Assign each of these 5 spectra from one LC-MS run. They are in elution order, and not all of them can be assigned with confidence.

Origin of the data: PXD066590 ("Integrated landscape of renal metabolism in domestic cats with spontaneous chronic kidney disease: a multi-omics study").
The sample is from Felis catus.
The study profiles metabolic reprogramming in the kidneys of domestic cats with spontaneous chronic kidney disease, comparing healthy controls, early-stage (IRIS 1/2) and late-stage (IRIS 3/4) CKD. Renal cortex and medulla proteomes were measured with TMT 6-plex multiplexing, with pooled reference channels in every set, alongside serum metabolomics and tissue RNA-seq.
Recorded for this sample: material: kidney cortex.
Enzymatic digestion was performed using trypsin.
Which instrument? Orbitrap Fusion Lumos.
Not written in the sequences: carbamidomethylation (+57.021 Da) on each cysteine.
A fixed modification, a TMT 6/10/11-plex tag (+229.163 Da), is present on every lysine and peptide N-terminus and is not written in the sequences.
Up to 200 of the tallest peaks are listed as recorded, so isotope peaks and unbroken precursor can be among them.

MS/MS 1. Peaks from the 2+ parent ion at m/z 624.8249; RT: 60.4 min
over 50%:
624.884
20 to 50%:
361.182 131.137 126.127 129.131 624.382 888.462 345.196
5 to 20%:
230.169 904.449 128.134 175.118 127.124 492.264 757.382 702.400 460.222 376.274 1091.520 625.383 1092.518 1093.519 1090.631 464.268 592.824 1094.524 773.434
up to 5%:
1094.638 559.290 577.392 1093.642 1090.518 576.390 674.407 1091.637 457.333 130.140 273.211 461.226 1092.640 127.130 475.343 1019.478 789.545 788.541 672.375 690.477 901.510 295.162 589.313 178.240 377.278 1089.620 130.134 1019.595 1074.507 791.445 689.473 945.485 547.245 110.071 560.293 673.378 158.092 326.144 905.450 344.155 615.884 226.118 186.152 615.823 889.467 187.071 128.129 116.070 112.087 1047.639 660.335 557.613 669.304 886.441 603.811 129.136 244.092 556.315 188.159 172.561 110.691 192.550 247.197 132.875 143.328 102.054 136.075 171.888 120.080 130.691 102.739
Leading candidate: no confident match
Some peaks fit a peptide that may have been co-isolated: DDVITVK (2+), giving y_1 376.27, b_2 460.22, y_2 475.34, b_3 559.29, y_3 576.39, b_4 672.38, y_4 689.47, y_5 788.54

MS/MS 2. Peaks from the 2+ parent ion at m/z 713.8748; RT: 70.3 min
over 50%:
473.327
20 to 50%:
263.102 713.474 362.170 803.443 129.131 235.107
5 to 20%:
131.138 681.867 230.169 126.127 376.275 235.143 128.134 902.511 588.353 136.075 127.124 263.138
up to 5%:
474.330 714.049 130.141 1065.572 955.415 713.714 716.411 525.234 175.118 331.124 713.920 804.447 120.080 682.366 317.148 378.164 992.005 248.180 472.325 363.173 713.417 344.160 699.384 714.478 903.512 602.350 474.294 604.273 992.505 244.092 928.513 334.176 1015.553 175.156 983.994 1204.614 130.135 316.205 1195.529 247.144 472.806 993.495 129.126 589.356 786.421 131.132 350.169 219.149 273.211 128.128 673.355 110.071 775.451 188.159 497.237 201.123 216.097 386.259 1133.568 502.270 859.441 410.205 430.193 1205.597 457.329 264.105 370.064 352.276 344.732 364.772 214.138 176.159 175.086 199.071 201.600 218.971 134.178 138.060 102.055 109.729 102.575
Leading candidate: unidentified

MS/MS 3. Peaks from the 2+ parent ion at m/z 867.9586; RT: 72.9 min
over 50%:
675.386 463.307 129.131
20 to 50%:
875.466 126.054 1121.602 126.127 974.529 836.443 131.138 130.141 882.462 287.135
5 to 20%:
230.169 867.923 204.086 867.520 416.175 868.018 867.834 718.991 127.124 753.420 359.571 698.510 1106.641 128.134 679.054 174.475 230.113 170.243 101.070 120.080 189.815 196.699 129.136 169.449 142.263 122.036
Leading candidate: unknown

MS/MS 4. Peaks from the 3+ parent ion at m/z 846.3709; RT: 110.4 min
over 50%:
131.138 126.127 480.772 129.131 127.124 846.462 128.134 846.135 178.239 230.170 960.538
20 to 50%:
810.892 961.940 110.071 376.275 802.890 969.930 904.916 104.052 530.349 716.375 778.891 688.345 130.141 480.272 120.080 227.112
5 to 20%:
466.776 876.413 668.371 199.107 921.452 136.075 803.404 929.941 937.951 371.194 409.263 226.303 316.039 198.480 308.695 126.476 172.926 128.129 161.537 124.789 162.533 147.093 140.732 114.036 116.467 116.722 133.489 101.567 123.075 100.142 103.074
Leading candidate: EEKDPGM(ox)GGMGGMGGGMGGGM(ox)F (0.40); else EEKDPGM(ox)GGMGGMGGGM(ox)GGGMF (0.30); else EEKDPGMGGM(ox)GGMGGGMGGGM(ox)F (0.05)
Assigned peaks (top candidate):
104.05  imm(M)
120.08  imm(F)
126.13  reporter
127.12  reporter
128.13  reporter
128.13  reporter
129.13  reporter
130.14  reporter
131.14  reporter
230.17  intact tag
480.77  b_4++
688.35  b_9++
810.89  b_12++
876.41  b_13++
904.92  b_14++
960.54  b_4
961.94  b_16++

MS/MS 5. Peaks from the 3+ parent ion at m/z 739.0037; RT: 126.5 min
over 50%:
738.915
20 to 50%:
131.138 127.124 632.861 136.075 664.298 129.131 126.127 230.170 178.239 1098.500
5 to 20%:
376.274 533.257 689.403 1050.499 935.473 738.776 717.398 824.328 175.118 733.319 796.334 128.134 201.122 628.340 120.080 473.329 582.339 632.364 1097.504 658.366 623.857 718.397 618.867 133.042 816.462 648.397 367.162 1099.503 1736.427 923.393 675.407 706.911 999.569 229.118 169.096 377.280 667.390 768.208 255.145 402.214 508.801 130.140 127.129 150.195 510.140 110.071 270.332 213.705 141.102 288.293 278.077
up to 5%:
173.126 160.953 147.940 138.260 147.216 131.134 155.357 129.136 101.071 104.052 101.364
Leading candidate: unassigned